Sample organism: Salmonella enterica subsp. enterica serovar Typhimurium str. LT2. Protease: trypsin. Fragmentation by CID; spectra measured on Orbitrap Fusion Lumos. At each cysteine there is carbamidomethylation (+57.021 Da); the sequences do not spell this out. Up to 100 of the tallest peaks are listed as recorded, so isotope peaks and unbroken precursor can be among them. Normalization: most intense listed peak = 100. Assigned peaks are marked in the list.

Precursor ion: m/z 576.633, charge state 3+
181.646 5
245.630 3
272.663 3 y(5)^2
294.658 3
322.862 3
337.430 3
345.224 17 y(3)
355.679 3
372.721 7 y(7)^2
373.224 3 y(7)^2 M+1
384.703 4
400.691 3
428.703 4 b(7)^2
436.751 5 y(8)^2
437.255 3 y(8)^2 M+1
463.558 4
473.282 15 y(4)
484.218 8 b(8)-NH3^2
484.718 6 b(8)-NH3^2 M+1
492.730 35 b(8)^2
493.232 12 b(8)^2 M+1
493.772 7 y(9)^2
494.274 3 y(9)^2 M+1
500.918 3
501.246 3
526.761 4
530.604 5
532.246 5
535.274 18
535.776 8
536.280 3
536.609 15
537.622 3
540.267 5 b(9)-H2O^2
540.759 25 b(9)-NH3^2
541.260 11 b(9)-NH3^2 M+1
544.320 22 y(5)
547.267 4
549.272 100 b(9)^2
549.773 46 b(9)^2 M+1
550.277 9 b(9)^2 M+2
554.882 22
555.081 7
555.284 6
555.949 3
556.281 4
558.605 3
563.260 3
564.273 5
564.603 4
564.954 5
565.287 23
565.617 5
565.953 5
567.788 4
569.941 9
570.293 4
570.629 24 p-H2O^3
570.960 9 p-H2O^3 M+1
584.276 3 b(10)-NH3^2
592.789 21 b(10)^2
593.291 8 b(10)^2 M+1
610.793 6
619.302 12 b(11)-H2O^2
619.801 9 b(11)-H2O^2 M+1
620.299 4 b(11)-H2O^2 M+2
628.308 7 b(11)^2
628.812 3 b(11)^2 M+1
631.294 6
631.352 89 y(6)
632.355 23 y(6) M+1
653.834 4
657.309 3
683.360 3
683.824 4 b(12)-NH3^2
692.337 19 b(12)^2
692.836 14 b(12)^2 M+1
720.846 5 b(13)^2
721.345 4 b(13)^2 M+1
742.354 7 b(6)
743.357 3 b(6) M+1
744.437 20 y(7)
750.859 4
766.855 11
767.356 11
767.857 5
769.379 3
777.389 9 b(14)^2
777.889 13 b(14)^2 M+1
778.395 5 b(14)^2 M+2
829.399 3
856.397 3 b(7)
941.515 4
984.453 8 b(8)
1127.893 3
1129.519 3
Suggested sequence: AEHQYLNQLSAQGIR (0.99)
Modifications: none | Elemental formula: C74H118N24O24 | Theoretical neutral mass: 1726.8751 Da | Share of listed intensity explained: 70% | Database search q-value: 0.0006 | Neutral mass: 1726.877 Da | Order taken from the database: A1-L6